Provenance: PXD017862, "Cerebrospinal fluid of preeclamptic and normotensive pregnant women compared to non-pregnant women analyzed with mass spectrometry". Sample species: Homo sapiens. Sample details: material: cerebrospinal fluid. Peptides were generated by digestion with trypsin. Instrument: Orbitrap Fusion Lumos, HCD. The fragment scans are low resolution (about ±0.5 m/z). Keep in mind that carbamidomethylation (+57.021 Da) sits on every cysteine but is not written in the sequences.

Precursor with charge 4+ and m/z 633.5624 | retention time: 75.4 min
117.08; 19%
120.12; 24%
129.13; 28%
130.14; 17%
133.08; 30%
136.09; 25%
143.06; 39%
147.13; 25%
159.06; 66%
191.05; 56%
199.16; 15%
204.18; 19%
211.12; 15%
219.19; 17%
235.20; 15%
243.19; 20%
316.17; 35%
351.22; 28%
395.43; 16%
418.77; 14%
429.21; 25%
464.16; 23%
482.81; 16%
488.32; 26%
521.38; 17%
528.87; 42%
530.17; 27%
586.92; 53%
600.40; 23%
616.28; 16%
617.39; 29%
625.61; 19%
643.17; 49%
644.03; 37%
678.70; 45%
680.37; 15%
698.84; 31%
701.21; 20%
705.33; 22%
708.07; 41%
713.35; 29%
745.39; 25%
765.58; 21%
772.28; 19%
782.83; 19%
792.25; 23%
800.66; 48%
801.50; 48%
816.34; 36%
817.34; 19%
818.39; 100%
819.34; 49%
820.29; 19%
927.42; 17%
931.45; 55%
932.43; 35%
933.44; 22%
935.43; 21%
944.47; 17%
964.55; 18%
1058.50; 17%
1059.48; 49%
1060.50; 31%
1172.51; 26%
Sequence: SMGGKEDLIWELLN[Deamidated]QAQEHFGK
Certainty: 80%
Alternatives: SMGGKEDLIWELLNQ[Deamidated]AQEHFGK, 15%
The peaks do not settle the modification site.
Taxon: Homo sapiens; Observed mass: 2530.220 Da
Peak annotations (top candidate):
117.08; 19% <?>
120.12; 24% <immonium F>
129.13; 28% <y1-H2O>
130.14; 17% <?>
133.08; 30% <?>
136.09; 25% <?>
143.06; 39% <?>
147.13; 25% <y1>
159.06; 66% <immonium W>
191.05; 56% <a2>
199.16; 15% <?>
204.18; 19% <y2>
211.12; 15% <?>
219.19; 17% <b2>
235.20; 15% <?>
243.19; 20% <?>
316.17; 35% <?>
351.22; 28% <y3>
395.43; 16% <?>
418.77; 14% <?>
429.21; 25% <?>
464.16; 23% <?>
482.81; 16% <?>
488.32; 26% <y4>
521.38; 17% <?>
528.87; 42% <?>
530.17; 27% <?>
586.92; 53% <y10^2>
600.40; 23% <?>
616.28; 16% <?>
617.39; 29% <y5>
625.61; 19% <?>
643.17; 49% <y11^2>
644.03; 37% <?>
678.70; 45% <?>
680.37; 15% <b12^2>
698.84; 31% <?>
701.21; 20% <?>
705.33; 22% <b7>
708.07; 41% <y12^2>
713.35; 29% <?>
745.39; 25% <y6>
765.58; 21% <?>
772.28; 19% <?>
782.83; 19% <?>
792.25; 23% <?>
800.66; 48% <y13^2>
801.50; 48% <?>
816.34; 36% <y7>
817.34; 19% <y7 13C>
818.39; 100% <b8>
819.34; 49% <b8 13C>
820.29; 19% <?>
927.42; 17% <y8-NH3>
931.45; 55% <b9>
932.43; 35% <b9 13C>
933.44; 22% <?>
935.43; 21% <?>
944.47; 17% <y8>
964.55; 18% <?>
1058.50; 17% <?>
1059.48; 49% <y9>
1060.50; 31% <y9 13C>
1172.51; 26% <y10>